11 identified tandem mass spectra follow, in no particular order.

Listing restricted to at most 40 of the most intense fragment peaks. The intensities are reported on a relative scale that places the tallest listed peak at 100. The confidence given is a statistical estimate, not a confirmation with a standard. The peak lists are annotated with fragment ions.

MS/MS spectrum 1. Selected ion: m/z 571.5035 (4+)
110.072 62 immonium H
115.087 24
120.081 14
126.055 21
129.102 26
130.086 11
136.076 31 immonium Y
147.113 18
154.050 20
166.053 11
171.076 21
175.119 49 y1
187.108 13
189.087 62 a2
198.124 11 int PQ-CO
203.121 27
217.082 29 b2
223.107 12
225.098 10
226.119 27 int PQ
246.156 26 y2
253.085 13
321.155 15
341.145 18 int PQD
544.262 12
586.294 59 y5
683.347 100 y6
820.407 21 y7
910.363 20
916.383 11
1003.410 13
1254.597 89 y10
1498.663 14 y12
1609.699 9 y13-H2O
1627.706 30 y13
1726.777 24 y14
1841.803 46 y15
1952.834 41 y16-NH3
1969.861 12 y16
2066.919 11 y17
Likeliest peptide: SEPQDVEEDYRDHPPNEAR (confidence 0.99)
PTMs: none
Elemental formula: C94H139N29O38

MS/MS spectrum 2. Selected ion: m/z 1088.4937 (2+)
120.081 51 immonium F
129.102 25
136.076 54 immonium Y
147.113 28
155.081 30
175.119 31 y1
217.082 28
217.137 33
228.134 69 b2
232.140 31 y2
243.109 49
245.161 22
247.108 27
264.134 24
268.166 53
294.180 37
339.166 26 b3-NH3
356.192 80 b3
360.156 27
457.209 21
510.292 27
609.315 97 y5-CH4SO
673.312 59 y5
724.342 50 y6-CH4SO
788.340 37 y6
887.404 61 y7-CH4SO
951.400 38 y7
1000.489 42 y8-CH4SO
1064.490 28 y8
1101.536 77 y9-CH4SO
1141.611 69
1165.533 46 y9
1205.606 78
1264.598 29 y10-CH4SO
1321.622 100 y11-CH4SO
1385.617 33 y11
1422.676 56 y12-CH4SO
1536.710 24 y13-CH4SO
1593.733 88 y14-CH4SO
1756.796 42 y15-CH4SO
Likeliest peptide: LNQYGNTGYTLYDFFM(+15.99)GR (confidence 0.99)
PTMs: oxidation on M16
Elemental formula: C99H138N24O30S

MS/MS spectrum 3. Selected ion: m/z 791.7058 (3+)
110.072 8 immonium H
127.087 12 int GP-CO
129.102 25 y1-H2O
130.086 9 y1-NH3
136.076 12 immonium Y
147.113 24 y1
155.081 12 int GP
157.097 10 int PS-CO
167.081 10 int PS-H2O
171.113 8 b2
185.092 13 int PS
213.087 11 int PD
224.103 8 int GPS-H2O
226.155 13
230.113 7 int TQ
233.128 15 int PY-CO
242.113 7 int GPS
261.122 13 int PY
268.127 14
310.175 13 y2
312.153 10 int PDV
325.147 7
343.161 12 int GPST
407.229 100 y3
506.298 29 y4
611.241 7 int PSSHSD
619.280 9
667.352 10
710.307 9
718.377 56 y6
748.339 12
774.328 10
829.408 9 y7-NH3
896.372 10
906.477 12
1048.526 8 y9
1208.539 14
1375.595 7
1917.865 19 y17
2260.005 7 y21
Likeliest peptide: IGPSTPSSHSDVC(+57.02)TTQPDVPYK (confidence 0.90)
PTMs: carbamidomethylation on C13
Elemental formula: C101H157N27O37S

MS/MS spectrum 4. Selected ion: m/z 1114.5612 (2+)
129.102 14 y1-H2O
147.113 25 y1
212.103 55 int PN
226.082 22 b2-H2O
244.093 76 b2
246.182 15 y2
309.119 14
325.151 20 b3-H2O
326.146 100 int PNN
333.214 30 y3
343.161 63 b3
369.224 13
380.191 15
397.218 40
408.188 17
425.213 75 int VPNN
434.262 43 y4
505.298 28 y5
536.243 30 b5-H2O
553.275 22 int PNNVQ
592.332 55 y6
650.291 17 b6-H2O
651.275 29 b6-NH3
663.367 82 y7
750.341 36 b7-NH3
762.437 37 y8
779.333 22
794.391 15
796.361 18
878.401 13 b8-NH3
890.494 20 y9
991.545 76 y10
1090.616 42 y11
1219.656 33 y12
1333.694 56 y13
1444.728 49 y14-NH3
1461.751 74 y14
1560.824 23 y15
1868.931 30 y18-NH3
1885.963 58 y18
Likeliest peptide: QDVPNNVQNEVTQVASATSVK (confidence 0.99)
PTMs: none
Elemental formula: C92H154N28O36

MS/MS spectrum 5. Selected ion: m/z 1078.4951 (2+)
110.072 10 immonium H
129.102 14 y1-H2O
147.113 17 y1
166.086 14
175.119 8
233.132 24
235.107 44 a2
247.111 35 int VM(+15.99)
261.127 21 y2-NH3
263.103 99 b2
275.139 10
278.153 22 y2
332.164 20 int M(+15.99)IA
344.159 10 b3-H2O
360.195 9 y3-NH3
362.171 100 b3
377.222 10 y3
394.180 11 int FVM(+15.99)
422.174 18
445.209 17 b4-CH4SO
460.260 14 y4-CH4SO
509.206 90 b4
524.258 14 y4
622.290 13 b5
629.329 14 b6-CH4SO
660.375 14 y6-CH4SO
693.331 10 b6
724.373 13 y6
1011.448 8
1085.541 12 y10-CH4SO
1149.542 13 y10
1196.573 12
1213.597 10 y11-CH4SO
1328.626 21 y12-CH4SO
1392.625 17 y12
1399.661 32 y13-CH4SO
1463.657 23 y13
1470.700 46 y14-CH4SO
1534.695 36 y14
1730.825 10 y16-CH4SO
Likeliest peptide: DFVM(+15.99)IAADQSNSHSIM(+15.99)VMK (confidence 0.99)
PTMs: oxidation on M4 and oxidation on M16
Elemental formula: C90H146N24O31S3

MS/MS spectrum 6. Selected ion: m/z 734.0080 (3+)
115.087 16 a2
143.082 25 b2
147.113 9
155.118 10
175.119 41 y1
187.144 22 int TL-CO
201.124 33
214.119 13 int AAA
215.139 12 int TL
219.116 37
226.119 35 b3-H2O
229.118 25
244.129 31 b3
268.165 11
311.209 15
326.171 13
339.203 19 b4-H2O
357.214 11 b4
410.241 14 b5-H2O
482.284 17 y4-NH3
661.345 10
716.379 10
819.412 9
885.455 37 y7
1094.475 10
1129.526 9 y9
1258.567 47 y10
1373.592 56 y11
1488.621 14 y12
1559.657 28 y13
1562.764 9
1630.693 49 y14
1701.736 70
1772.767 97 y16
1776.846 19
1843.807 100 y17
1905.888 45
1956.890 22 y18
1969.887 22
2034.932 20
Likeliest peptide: AATLAAAAADDEEDEEQPARR (confidence 0.99)
PTMs: none
Elemental formula: C88H142N28O38

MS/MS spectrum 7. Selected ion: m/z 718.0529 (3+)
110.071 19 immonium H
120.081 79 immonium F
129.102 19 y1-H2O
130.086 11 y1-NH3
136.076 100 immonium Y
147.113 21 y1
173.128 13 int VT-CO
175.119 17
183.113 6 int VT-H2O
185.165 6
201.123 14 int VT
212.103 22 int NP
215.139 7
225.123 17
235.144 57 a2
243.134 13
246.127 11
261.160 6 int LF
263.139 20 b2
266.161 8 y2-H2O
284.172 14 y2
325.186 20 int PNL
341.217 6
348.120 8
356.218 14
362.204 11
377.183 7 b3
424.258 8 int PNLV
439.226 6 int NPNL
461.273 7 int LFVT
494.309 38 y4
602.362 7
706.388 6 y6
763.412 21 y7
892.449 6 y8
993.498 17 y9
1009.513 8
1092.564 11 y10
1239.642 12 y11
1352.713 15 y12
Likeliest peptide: YVNPNLVLFVTEGPDPLHK (confidence 0.99)
PTMs: none
Elemental formula: C101H154N24O28

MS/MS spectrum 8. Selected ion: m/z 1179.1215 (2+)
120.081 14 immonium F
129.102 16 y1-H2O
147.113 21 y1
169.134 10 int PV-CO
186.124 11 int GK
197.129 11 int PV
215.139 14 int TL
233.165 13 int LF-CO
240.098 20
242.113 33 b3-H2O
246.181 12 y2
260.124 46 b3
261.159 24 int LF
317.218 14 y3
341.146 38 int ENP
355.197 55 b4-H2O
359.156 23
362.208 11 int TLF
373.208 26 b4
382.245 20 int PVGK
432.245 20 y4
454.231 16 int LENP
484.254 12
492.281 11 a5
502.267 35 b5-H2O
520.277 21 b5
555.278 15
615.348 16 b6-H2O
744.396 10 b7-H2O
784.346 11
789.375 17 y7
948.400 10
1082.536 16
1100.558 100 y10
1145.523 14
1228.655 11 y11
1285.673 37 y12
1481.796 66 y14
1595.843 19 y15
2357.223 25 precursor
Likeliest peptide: SATLFLENPVGKPTLNQDDAVK (confidence 0.99)
PTMs: none
Elemental formula: C104H169N27O35

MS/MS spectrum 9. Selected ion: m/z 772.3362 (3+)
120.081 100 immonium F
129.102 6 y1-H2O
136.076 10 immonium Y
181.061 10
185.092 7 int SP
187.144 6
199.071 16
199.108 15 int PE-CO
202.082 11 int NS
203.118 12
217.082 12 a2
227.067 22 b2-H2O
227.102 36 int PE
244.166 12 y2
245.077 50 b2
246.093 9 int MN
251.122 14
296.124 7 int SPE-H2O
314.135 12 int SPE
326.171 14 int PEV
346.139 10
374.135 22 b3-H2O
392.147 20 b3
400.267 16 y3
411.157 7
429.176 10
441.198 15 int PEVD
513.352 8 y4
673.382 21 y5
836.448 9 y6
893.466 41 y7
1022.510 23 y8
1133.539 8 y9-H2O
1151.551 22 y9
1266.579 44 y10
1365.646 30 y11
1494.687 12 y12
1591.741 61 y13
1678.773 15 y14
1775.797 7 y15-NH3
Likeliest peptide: EDFMNSPEVDEEGYC(+57.02)IRPK (confidence 0.99)
PTMs: carbamidomethylation on C15
Elemental formula: C98H147N25O36S2

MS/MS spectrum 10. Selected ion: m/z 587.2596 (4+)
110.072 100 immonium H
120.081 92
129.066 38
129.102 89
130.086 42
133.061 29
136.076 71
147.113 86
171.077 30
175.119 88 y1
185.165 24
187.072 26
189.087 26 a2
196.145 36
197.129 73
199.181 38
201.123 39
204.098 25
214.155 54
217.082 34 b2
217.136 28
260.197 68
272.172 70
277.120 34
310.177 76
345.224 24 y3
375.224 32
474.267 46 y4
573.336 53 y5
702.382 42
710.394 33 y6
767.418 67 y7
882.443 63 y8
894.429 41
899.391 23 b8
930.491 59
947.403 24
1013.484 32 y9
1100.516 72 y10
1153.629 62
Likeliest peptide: TDEMHTALM(+15.99)EASMDGHVEVAR (confidence 0.95)
PTMs: oxidation on M9
Elemental formula: C94H152N28O36S3

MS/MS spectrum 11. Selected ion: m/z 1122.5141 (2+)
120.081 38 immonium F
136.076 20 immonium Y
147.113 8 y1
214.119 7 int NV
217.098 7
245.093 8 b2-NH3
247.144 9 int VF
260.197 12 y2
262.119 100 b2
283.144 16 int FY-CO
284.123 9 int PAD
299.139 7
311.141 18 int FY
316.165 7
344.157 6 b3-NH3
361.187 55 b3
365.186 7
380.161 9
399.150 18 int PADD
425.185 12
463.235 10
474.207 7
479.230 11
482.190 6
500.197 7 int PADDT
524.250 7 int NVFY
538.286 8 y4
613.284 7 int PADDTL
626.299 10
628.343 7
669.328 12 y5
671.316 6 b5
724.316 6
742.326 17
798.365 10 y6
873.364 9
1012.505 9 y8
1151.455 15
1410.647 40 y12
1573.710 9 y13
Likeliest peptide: FNVFYYPADDTLEMYDIK (confidence 0.98)
PTMs: none
Elemental formula: C106H146N20O32S

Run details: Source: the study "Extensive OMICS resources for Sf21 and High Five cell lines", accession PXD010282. Organisms in this study: Spodoptera frugiperda and Trichoplusia ni. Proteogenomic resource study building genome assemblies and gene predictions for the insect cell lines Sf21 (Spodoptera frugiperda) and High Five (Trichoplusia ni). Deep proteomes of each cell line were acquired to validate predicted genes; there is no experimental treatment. Enzyme: trypsin. Fragment peaks have been charge-reduced to 1+ wherever their charge could be determined.